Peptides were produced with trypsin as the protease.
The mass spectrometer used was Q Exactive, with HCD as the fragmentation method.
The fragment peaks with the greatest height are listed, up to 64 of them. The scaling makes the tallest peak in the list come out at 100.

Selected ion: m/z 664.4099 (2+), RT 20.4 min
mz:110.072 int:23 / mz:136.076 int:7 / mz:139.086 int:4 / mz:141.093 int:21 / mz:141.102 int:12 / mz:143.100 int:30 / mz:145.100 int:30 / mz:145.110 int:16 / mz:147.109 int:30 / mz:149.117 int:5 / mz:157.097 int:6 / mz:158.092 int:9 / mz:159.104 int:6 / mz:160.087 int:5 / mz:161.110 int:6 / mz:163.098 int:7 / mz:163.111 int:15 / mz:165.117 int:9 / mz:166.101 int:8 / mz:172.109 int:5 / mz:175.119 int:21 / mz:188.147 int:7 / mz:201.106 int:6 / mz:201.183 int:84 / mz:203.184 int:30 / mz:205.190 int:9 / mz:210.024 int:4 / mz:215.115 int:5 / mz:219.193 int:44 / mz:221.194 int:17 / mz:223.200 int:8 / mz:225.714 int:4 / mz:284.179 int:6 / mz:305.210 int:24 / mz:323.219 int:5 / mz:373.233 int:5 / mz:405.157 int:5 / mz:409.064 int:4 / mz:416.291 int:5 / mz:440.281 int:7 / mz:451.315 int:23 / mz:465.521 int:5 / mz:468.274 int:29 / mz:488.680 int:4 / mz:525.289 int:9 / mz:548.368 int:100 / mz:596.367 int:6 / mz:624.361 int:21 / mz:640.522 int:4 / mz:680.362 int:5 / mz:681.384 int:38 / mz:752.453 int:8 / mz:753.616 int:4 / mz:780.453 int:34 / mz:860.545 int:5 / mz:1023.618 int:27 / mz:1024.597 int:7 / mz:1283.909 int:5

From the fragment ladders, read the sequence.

Precursor m/z 664.4099, charge 2+, neutral mass 1326.805 Da.

y series, C-terminal residue first, counted from water plus a proton (19.018):
y1 451.315: +432.297 = K(+304.21)
y2 548.368: +97.053 = P
y(n) 860.545: +312.177 = residues left unassigned
Going from the last y ion to the whole peptide (MH+): 467.27 = Y with the terminal +304.21

b ladder, read from the N-terminal end, beginning with a proton (1.007):
b1 468.274: +467.267 = Y with the terminal +304.21
b2 525.289: +57.015 = G
b3 624.361: +99.072 = V
b4 681.384: +57.023 = G
b5 780.453: +99.069 = V
Delta (MH+ - H2O - last b): 529.35 = tentatively K(+304.21) + P, order unknown

[iTRAQ8plex]-YGVGVPK[iTRAQ8plex], calculated mass 1326.812 Da, is the peptide that was matched.

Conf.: 99%
Fragment ions:
mz,ion
548.368,y2
681.384,b4
780.453,b5
468.274,b1
305.210,whole tag
451.315,y1
624.361,b3
525.289,b2
752.453,a5
440.281,a1
136.076,imm. Y
596.367,a3
860.545,y6